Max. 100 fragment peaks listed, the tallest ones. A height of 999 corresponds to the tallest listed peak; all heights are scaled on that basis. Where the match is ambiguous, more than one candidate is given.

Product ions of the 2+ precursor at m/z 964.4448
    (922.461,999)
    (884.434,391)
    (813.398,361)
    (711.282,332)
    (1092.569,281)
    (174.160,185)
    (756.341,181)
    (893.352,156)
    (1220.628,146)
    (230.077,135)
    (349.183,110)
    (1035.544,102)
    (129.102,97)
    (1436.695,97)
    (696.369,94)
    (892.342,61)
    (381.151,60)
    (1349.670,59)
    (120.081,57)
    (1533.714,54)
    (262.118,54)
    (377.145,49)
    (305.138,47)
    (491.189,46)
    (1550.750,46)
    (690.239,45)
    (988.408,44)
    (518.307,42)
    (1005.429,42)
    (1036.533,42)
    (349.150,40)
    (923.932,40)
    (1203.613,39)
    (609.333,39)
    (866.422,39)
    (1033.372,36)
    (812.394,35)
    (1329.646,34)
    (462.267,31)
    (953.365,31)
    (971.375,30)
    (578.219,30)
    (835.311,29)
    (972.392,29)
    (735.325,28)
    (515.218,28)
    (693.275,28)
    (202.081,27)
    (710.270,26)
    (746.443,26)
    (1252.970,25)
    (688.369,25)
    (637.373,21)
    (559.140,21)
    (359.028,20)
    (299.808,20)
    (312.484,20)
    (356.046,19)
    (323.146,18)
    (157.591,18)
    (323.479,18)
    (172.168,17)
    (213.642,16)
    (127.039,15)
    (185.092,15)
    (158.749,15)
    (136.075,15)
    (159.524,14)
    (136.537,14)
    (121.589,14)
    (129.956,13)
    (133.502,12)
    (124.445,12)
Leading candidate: DNFNSEQGLPESFISSR as its M+1 isotope
P(correct): 99%
Chemical formula: C82H123N23O31
Calculated mass: 1925.8755 Da
Explained intensity: 52%
Backbone bonds with an ion: 12 of 16
Measured neutral mass: 1926.875 Da (M+1 peak)
Residues the ladder does not order: D1-N2, P10-E11, S15-R17
Fragment matches: y8 = 922.461, y10 = 1092.569, b8 iso1 = 893.352, y11 = 1220.628, b2 = 230.077, y3 = 349.183, y9 = 1035.544, y13 = 1436.695, y6 = 696.369, b8 = 892.342, y12 = 1349.670, immonium F = 120.081, y14-NH3 = 1533.714, NF internal = 262.118, b3 = 377.145, b4 = 491.189, y14 = 1550.750, b6-NH3 = 690.239, b9-NH3 = 988.408, b9 = 1005.429, a3 = 349.150, y5 = 609.333, y4 = 462.267, b5 = 578.219, a2 = 202.081

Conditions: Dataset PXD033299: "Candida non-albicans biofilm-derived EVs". The biological source of the sample is Lodderomyces parapsilosis CDC317. Sample details: strain: CDC 317 (ATCC MYA-4646); material: biofilm-derived extracellular vesicles; medium: RPMI 1640; time: 48 h biofilm; setting: biofilm in roller bottles, 37 °C. The protein sample was treated with trypsin for digestion. Tandem mass spectra were obtained on Q Exactive.